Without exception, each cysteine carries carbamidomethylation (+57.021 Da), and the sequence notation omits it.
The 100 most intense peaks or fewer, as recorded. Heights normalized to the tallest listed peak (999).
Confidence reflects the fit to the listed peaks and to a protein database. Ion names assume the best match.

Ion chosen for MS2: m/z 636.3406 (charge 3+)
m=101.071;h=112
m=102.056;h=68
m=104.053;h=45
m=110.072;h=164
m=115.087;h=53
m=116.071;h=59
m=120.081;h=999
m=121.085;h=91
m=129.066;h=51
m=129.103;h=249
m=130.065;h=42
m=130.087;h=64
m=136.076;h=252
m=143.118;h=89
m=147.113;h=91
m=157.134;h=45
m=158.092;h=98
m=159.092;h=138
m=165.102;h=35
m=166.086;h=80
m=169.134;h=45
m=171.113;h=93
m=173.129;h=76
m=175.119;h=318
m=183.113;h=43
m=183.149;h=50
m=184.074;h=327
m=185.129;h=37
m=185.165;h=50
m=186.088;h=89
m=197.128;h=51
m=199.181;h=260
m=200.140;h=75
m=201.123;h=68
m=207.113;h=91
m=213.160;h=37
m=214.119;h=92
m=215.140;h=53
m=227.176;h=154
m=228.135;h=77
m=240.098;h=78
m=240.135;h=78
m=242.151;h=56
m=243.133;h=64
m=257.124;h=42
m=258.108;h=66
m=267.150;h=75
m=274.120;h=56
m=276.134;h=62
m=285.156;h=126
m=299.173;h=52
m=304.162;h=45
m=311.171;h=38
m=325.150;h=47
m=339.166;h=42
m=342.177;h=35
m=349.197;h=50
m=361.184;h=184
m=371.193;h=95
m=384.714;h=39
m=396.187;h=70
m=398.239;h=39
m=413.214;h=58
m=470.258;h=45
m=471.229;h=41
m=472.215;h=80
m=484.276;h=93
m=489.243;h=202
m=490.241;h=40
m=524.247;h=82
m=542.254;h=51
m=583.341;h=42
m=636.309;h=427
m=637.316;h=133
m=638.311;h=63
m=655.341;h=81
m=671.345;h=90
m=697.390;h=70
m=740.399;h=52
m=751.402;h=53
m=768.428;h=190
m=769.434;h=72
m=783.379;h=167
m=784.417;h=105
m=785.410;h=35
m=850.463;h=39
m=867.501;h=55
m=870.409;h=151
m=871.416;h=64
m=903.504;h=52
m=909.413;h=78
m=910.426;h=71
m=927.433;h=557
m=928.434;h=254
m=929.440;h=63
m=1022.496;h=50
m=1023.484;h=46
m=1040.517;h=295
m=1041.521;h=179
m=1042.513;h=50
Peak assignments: 175.119 y1 +R, 304.162 y2 +E, 361.184 y3 +G, 489.243 y4 +Q, 783.379 y6 +FF, 870.409 y7 +S, 927.433 y8 +G, 1040.517 y9 +L, 227.176 b2 +IL, 484.276 b4 +EQ, 583.341 b5 +V, 697.390 b6 +N, 768.428 b7 +A, 867.501 b8 +V, 158.092 y1-NH3, 471.229 y4-H2O, 472.215 y4-NH3, 909.413 y8-H2O, 1023.484 y9-NH3, 751.402 b7-NH3, 850.463 b8-NH3, 199.181 a2, 143.118 internal-AV-CO, 171.113 internal-AV, 185.165 internal-VL-CO, 186.088 internal-NA, 200.140 internal-QV-CO, 213.160 internal-VL, 214.119 internal-VN, 215.140 internal-LE-CO, 228.135 internal-QV, 240.098 internal-EQ-H2O, 243.133 internal-LE, 258.108 internal-EQ, 276.134 internal-FQ, 285.156 internal-VNA, 342.177 internal-QVN, 371.193 internal-LEQ, 398.239 internal-NAVL, 413.214 internal-QVNA, 470.258 internal-LEQV, 101.071 imm. Q, 102.056 imm. E, 120.081 imm. F, 121.085 imm. F M+1, 769.434 b7 M+1, 871.416 y7 M+1, 928.434 y8 M+1, 929.440 y8 M+2, 1041.521 y9 M+1
First choice: ILEQVNAVLGSFFQGER 0.99
PTMs: none
Molecular formula: C86H135N23O26
Calculated mass: 1905.9949 Da
Mass error: +2.7 ppm
Matched intensity: 61%
Backbone bonds with an ion: 13 of 16
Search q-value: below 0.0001
From protein: Ribosome assembly protein 1 (NCU06278, U9W4P8)
Position in protein: 179-195
Organism: Neurospora crassa
Observed mass: 1906.000 Da
Stretches of unproven order: E3-Q4

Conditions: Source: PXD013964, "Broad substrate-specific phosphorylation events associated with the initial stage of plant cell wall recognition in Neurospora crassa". Sample: Neurospora crassa. The sample: strain: FGSC 2489; genotype: wild type; medium: Vogel's salts, pre-grown on 2% sucrose; treatment: D-galacturonic acid + L-rhamnose; dose: 1 mM each; time: 2 minute. Peptides were produced with trypsin as the protease. Mass spectrometer used: Q Exactive.